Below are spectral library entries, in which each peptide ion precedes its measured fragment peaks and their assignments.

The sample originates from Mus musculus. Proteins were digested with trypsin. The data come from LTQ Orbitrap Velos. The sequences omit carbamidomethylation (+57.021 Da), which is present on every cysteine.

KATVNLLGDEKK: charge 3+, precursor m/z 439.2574
110.072 0.544
112.087 0.058
115.046 0.189
120.081 0.119
129.102 1.000 y1-H2O
130.093 0.208
136.075 0.173
147.112 0.189 y1
155.117 0.051
158.091 0.090
160.042 0.118
173.130 0.073
175.118 0.386
192.995 0.057
197.128 0.070
200.104 0.252
210.025 0.674
211.006 0.114
212.022 0.095
236.117 0.058
240.133 0.259
258.150 0.076
262.150 0.136
275.207 0.137 y2
277.072 0.058
323.196 0.069
333.164 0.121
340.878 0.098
375.233 0.181
386.242 0.080 y3-H2O
400.258 0.109 b4
432.260 0.132
448.183 0.072
497.275 0.324 b5-NH3
514.289 0.113 b5
528.267 0.133
538.293 0.166
576.300 0.302 y5
627.387 0.153 b6
662.377 0.077
665.327 0.066
689.378 0.106 y6
1272.953 0.062
Assignment confidence: very high